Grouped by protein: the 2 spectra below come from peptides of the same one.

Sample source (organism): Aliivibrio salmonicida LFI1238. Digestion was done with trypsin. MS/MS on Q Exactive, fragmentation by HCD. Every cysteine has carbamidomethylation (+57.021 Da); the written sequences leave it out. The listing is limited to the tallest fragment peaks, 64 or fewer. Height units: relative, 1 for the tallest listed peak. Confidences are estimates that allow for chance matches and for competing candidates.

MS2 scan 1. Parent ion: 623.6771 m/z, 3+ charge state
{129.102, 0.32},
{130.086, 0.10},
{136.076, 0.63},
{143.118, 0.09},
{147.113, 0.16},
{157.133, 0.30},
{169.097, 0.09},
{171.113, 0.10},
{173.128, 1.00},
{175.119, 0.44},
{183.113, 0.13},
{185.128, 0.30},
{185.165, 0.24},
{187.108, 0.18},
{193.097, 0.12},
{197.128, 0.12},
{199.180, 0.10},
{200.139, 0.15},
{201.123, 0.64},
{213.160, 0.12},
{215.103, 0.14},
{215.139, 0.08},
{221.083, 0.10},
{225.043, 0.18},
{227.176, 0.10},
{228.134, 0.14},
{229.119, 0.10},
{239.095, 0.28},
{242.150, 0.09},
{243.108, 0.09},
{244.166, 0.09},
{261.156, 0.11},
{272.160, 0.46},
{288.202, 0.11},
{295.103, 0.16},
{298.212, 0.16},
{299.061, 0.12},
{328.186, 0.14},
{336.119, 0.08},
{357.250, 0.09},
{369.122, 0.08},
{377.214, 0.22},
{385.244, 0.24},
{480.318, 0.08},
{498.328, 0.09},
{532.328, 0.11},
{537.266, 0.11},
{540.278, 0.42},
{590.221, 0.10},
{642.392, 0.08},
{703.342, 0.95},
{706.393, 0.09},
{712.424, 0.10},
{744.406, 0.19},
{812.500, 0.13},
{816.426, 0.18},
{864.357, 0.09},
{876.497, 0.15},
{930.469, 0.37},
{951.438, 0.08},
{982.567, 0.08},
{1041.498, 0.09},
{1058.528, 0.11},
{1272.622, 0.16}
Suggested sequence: TVAILVDVQNIYYTTR (very high, 99%)
Labelled peaks:
173.13,a2
703.34,y5
201.12,b2
136.08,imm Y
272.16,b3
175.12,y1
540.28,y4
930.47,y7
185.13,int AI
157.13,int AI-CO
385.24,b4
185.17,int LV-CO
377.21,y3
816.43,y6
187.11,int VD-CO
298.21,int AIL
1272.62,y10
200.14,int VQ-CO
328.19,int LVD
215.10,int VD
228.13,int VQ
183.11,b2-H2O
213.16,int LV
1058.53,y8
712.42,b7
199.18,int IL-CO
171.11,int VA
227.18,int IL
244.17,a3
1041.50,y8-NH3
243.11,int QN
498.33,b5
143.12,int VA-CO
357.25,a4
480.32,b5-H2O

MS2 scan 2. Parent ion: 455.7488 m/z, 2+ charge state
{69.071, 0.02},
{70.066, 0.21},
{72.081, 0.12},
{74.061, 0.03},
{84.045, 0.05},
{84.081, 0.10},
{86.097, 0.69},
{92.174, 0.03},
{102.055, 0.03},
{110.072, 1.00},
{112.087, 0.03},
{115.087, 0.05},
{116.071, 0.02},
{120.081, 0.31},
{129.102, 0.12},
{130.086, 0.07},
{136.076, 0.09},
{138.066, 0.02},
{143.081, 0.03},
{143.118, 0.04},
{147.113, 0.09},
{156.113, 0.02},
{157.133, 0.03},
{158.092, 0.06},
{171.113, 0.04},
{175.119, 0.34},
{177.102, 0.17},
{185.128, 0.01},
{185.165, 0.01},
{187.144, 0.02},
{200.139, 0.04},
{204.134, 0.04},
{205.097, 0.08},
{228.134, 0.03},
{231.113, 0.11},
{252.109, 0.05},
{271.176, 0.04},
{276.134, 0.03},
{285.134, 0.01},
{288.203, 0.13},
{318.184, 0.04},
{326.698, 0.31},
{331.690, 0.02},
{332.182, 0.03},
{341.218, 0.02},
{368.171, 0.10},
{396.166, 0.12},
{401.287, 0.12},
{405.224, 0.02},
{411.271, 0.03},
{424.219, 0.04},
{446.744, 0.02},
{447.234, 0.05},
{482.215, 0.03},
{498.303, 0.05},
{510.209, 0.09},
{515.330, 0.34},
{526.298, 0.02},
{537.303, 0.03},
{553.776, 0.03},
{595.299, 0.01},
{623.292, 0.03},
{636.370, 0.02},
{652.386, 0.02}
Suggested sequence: [Gln->pyro-Glu]-QFHNILR (very high, 99%)
Labelled peaks:
110.07,imm H
86.10,imm L/I
175.12,y1
515.33,y4
120.08,imm F
326.70,y5(2+)
288.20,y2
401.29,y3
396.17,b3
231.11,a2
368.17,a3
510.21,b4
158.09,y1-NH3
447.23,parent-NH3(2+)
252.11,int HN
84.05,a1
498.30,y4-NH3
271.18,y2-NH3
318.18,y5-NH3(2+)
200.14,int NI-CO
482.22,a4
112.09,imm R-NH3
228.13,int NI
623.29,b5
652.39,y5
341.22,int NIL
446.74,parent-H2O(2+)
285.13,int FH
595.30,a5

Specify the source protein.
NYN domain-containing protein (VSAL_I1288, B6EK23).

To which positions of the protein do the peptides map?
TVAILVDVQNIYYTTR (3-18), QFHNILR (57-63).

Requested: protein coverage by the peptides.
Coverage 15% (23/157 residues).